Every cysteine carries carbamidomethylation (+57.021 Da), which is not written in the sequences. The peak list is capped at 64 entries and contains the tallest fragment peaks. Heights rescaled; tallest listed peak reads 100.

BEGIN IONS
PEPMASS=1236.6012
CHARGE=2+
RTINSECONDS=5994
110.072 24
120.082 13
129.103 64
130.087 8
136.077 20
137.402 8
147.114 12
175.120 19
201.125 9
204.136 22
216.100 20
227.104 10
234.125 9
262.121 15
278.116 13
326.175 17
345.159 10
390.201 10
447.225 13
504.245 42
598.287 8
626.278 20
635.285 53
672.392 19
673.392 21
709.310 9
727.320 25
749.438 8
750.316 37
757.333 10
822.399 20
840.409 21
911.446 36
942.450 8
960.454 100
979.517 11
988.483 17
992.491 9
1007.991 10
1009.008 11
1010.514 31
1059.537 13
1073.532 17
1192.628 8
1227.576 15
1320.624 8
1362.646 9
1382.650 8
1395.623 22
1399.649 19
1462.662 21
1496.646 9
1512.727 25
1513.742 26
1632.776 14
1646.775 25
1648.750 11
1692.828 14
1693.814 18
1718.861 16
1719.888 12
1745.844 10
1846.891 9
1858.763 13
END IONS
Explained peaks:
147.114	y(1)
204.136	y(2)
390.201	y(4)
447.225	y(5)
504.245	y(6)
635.285	y(7)
750.316	y(8)
960.454	y(10)
1073.532	y(11)
1462.662	y(14)
1632.776	y(16)
1745.844	y(17)
1846.891	y(18)
992.491	y(19) 2+
216.100	b(2)
626.278	b(5)
727.320	b(6)
840.409	b(7)
911.446	b(8)
1010.514	b(9)
1399.649	b(12)
1512.727	b(13)
129.103	y(1)-H2O
130.087	y(1)-NH3
942.450	y(10)-H2O
709.310	b(6)-H2O
822.399	b(7)-H2O
1382.650	b(12)-NH3
1227.576	parent-H2O 2+
201.125	int VT
326.175	int PID
110.072	immonium H
1513.742	b(13) isotope
Proposed peptide: SQLCHTLAVTCQLPIDMGGGEGK, high, 90%
Modified residues: only the fixed ones
Share of listed intensity explained: 65%
Bonds covered: 16 of 22
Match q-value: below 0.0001

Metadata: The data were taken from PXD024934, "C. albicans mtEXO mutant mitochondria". The sample was sourced from Candida albicans. Isolated mitochondria; filter-aided sample preparation with trypsin digestion on 30 kDa spin filters; LC-MS/MS on an LTQ Orbitrap Elite. Recorded for this sample: material: isolated mitochondria; extract: FASP trypsin digest. Proteins were proteolysed with trypsin. Which instrument and fragmentation? LTQ Orbitrap Elite and HCD.